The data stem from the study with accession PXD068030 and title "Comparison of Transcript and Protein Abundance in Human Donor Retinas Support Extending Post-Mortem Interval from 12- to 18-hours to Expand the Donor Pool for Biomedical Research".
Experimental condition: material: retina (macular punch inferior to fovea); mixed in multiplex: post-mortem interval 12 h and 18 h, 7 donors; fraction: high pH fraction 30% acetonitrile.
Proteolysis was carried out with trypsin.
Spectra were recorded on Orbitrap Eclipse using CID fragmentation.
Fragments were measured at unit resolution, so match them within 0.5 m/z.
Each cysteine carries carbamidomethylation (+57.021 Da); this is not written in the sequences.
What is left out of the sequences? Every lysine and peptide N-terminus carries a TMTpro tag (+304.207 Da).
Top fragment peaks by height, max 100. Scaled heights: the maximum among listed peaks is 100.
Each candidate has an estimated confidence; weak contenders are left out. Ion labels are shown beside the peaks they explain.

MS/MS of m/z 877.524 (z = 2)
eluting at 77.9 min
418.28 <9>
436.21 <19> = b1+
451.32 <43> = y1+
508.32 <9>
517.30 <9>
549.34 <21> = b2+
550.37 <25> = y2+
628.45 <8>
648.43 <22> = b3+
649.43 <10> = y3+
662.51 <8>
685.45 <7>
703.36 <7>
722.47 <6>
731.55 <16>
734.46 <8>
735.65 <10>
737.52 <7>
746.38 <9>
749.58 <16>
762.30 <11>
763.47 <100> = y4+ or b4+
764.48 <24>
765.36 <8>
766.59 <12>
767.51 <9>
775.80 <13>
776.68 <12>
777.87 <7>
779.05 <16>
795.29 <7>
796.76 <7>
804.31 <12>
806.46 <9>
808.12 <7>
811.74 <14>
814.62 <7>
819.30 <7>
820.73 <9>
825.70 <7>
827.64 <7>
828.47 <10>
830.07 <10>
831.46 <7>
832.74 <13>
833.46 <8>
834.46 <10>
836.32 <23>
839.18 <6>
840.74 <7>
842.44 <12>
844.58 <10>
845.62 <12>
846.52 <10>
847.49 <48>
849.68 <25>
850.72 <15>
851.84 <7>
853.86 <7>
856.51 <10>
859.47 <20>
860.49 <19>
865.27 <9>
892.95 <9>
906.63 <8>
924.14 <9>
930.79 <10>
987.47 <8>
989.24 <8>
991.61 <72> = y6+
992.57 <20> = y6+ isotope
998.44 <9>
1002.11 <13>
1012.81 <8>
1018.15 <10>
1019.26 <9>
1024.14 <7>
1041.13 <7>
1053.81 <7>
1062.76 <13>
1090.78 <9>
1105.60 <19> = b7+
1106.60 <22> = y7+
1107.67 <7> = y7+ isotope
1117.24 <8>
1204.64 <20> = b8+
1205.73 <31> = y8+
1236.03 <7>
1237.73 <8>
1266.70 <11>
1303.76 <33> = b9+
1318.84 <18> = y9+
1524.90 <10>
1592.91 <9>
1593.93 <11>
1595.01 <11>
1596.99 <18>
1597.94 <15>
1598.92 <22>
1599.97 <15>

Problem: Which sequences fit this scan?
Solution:
* MIVDLDNVVK: confident, 99%

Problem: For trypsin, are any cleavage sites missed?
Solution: No.

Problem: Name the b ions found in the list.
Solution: b1, b2, b3, b7, b8 and b9.

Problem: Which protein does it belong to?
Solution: MICOS complex subunit MIC60 (IMMT, Q16891), residues 334 to 343.